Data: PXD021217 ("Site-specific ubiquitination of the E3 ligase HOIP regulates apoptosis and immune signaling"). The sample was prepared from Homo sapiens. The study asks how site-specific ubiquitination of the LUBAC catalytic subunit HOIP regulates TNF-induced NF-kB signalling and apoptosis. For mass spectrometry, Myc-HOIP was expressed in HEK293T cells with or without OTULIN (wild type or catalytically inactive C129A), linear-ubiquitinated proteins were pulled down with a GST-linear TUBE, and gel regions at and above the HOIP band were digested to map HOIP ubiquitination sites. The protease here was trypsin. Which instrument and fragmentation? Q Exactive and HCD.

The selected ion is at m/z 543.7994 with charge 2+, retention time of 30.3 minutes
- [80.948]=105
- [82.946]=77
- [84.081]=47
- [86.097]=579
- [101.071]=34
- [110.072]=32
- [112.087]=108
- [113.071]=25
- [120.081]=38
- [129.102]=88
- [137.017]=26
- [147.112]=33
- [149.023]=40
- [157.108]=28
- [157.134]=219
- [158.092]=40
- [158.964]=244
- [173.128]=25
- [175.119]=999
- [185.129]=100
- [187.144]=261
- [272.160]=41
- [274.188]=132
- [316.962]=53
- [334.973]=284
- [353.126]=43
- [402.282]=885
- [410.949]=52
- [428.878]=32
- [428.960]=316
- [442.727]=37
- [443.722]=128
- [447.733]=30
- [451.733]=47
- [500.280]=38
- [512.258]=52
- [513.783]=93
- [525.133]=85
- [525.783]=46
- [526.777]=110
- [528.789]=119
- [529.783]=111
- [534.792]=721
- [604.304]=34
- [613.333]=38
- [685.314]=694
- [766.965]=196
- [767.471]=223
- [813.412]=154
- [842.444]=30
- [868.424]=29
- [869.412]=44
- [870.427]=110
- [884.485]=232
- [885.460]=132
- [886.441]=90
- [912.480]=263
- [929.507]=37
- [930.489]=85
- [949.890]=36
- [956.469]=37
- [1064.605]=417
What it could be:
1. LASYLDKVR and a sodium ion in place of a proton (+21.982 Da), position not fixed by the fragments - 0.85
2. another sequence or form - 0.15
Measured neutral mass: 1085.584 Da
Peak annotations:
y1	175.119
y3	402.282
precursor-H2O 2+	534.792
b6	685.314
L/I immonium	86.097
b8	912.480
a8	884.485
a2	157.134
b7	813.412
y2	274.188
R-NH3 immonium	112.087
b2	185.129
y7 2+	451.733
K-NH3 immonium	84.081
b3	272.160
y1-NH3	158.092
y7-H2O 2+	442.727
y8-NH3	956.469
b8-H2O 2+	447.733
y1-H2O	157.108